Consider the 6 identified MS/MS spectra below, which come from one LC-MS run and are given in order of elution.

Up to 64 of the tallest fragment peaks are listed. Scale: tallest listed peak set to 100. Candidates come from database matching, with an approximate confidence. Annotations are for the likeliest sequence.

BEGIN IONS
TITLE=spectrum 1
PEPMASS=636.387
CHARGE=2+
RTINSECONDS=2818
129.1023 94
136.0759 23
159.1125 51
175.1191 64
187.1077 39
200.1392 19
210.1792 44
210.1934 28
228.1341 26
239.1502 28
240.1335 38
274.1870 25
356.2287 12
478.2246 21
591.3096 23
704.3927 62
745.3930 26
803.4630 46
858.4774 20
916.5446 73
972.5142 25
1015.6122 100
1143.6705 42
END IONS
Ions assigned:
175.1191 → y1
478.2246 → y4
591.3096 → y5
704.3927 → y6
803.4630 → y7
916.5446 → y8
1015.6122 → y9
1143.6705 → y10
356.2287 → b3
239.1502 → b2-H2O
240.1335 → b2-NH3
200.1392 → internal QV-CO
228.1341 → internal QV
Top hit: KQVLVLITSDR [almost certain, 99%]
Elemental formula: C56H102N16O17
Share of listed intensity explained: 60%
Bonds covered: 8 of 10
Protein: F-ATPase gamma subunit (CELE_Y69A2AR.18, Q95XJ0)
Position in protein: 94-104
Observed mass: 1270.759 Da
Order taken from the database: T8-D10

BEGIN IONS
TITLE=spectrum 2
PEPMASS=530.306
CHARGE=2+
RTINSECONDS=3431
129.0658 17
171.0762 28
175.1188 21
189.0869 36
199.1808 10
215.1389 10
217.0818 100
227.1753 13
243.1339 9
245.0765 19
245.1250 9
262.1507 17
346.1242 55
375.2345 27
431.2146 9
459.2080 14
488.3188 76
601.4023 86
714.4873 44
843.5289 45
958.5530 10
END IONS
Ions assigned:
175.1188 → y1
262.1507 → y2
375.2345 → y3
488.3188 → y4
601.4023 → y5
714.4873 → y6
843.5289 → y7
958.5530 → y8
217.0818 → b2
346.1242 → b3
459.2080 → b4
245.1250 → y2-NH3
189.0869 → a2
431.2146 → a4
199.1808 → internal LI-CO
215.1389 → internal EL-CO
227.1753 → internal LI
243.1339 → internal EL
245.0765 → internal DE
Top hit: TDELIILSR [almost certain, 99%]
Elemental formula: C46H82N12O16
Share of listed intensity explained: 93%
Bonds covered: 8 of 8
Protein: Thioredoxin domain-containing protein (txdc-12.2, Q9N5S7)
Position in protein: 78-86
Observed mass: 1058.597 Da
Order taken from the database: none

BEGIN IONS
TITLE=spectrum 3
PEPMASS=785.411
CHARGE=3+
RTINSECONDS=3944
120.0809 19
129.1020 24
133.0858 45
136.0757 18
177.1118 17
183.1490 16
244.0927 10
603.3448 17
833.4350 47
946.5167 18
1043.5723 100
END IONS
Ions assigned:
603.3448 → y5
833.4350 → y7
946.5167 → y8
1043.5723 → y9
244.0927 → b2
Top hit: QDLDKVGVDNLNPLTEEVISR [highly likely, 90%]
Elemental formula: C100H168N28O37
Share of listed intensity explained: 58%
Bonds covered: 5 of 20
Protein: protein-synthesizing GTPase (eif-2gamma, Q95XR0)
Position in protein: 17-37
Observed mass: 2353.211 Da
Order taken from the database: Q1-D2, L3-N12, T15-E16, E17-R21

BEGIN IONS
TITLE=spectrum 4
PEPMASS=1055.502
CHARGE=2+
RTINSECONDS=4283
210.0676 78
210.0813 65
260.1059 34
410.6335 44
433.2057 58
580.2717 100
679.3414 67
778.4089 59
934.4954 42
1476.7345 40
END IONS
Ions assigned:
433.2057 → y4
580.2717 → y5
679.3414 → y6
778.4089 → y7
934.4954 → y9
1476.7345 → y14
260.1059 → b3
Top hit: GMAM[Oxidation]NLDVDNVGVVVFGNDK [highly likely, 85%]
Elemental formula: C89H144N24O31S2
Share of listed intensity explained: 68%
Bonds covered: 7 of 19
Protein: ATP synthase subunit alpha, mitochondrial (atp-1, Q9XXK1)
Position in protein: 89-108
Observed mass: 2108.989 Da
Order taken from the database: G1-A3, M4-L6, D7-V11, G12-V13, G17-K20

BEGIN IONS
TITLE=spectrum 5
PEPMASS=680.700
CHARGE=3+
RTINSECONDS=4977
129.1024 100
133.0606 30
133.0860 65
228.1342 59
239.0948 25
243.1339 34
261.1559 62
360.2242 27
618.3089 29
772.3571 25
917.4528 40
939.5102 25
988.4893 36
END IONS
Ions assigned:
133.0606 → y1
261.1559 → y2
360.2242 → y3
618.3089 → y5
917.4528 → y8
988.4893 → y9
228.1342 → b3
939.5102 → b10
243.1339 → internal EI
Top hit: GGLVEIEAVAIAGEIEEVKN [highly likely, 90%]
Elemental formula: C89H150N22O32
Share of listed intensity explained: 61%
Bonds covered: 8 of 19
Protein: RutC family protein C23G10.2 (C23G10.2, Q10121)
Position in protein: 152-171
Observed mass: 2039.078 Da
Order taken from the database: G1-L3, V4-A10, G13-I15

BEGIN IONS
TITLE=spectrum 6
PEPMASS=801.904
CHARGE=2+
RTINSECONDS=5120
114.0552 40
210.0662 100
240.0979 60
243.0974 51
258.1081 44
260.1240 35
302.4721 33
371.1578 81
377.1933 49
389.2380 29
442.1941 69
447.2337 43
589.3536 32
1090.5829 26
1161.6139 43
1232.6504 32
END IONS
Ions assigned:
389.2380 → y3
589.3536 → y5
1090.5829 → y9
1161.6139 → y10
1232.6504 → y11
114.0552 → b1
243.0974 → b2
371.1578 → b3
442.1941 → b4
240.0979 → internal EQ-H2O
258.1081 → internal EQ
Top hit: [Acetyl]-AEQAAEQMLTVLEK [almost certain, 99%]
Elemental formula: C68H115N17O25S
Share of listed intensity explained: 66%
Bonds covered: 7 of 13
Protein: Importin N-terminal domain-containing protein (imb-1, Q9BIB8)
Position in protein: 2-15
Observed mass: 1601.793 Da
Order taken from the database: E6-L9, T10-V11, L12-K14

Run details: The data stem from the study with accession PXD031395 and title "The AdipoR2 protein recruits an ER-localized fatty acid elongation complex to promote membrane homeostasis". Species listed for the study: Caenorhabditis elegans and Homo sapiens. Conditions of this sample: material: whole worms; genotype: HA::PAQR-2 (endogenous tag); extract: anti-HA immunoprecipitate; method: Q Exactive HF, HCD. Peptides were generated by digestion with trypsin. The fragmentation method was HCD.